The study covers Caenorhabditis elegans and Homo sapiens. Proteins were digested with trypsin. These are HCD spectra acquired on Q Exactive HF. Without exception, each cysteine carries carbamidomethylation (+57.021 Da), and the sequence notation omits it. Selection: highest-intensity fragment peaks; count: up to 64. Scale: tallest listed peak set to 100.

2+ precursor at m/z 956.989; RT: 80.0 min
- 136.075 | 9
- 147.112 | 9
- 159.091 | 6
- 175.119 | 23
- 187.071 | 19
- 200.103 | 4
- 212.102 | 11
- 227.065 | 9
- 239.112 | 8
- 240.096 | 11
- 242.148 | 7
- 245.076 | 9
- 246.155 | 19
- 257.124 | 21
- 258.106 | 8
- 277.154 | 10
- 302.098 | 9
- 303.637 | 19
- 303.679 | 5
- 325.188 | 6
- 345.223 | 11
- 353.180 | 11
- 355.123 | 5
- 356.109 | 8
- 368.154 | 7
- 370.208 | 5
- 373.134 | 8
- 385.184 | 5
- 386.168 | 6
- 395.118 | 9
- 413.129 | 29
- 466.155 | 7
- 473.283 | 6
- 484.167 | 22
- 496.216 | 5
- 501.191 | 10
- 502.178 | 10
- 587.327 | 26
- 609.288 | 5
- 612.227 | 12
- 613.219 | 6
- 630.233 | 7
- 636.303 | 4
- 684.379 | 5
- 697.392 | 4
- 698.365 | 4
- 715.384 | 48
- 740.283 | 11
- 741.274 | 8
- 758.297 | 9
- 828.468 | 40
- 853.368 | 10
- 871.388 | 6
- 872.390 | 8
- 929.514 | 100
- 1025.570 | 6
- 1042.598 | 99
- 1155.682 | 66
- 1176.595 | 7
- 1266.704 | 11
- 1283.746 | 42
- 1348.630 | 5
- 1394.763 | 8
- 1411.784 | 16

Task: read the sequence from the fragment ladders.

A precursor at m/z 956.989 with charge 2+ means a neutral mass of 1911.963 Da.

y series | from C-terminus | start H2O + H+ (19.018):
y1 175.119: +156.101 = R
y2 246.155: +71.036 = A
y3 345.223: +99.068 = V
y4 473.283: +128.060 = Q
y5 587.327: +114.044 = N
y6 715.384: +128.057 = Q
y7 828.468: +113.084 = L/I
y8 929.514: +101.046 = T
y9 1042.598: +113.084 = L/I
y10 1155.682: +113.084 = L/I
y11 1283.746: +128.064 = Q
From: last y ion; to: whole peptide (MH+); difference: 629.22 = a gap, left open

b ions in order from the N-terminus, measured from a proton (1.007):
b2 245.076: +244.069 = possibly D + E, or M(+15.99) + P
b(n) 502.178: +257.102 = possibly A + W, or C(+57.02) + P, or E + Q
b(n) 630.233: +128.055 = Q
b(n) 758.297: +128.064 = Q
b(n) 871.388: +113.091 = L/I

Result: {244.069}{257.102}QQLLTLQNQVAR, incomplete where a mass is shown. L stands for leucine or isoleucine, which have the same mass.

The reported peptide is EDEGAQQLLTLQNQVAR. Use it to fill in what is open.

The gap of 244.069 is ED, calculated 244.070.
The gap of 257.102 is EGA, calculated 257.101.
Whole peptide: calculated 1911.965 Da, measured 1911.963.

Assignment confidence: 0.99
What each peak is:
- y1+, 175.12
- EG internal, 187.07
- AQ internal, 200.10
- b2-H2O+, 227.07
- EGA-H2O internal, 240.10
- QL internal, 242.15
- b2+, 245.08
- y2+, 246.16
- QQ internal, 257.12
- EGA internal, 258.11
- DEG internal, 302.10
- y3+, 345.22
- b3-H2O+, 356.11
- QQL internal, 370.21
- DEGA internal, 373.13
- GAQQ internal, 385.18
- EGAQ internal, 386.17
- b4-H2O+, 413.13
- y4+, 473.28
- b5-H2O+, 484.17
- b5+, 502.18
- y5+, 587.33
- b6-H2O+, 612.23
- b6+, 630.23
- y12-H2O++, 697.39
- y6-NH3+, 698.37
- y6+, 715.38
- b7-H2O+, 740.28
- b7-NH3+, 741.27
- b7+, 758.30
- y7+, 828.47
- b8-H2O+, 853.37
- b8+, 871.39
- y8+, 929.51
- y9-NH3+, 1025.57
- y9+, 1042.60
- y10+, 1155.68
- y11-NH3+, 1266.70
- y11+, 1283.75
- y12-NH3+, 1394.76
- y12+, 1411.78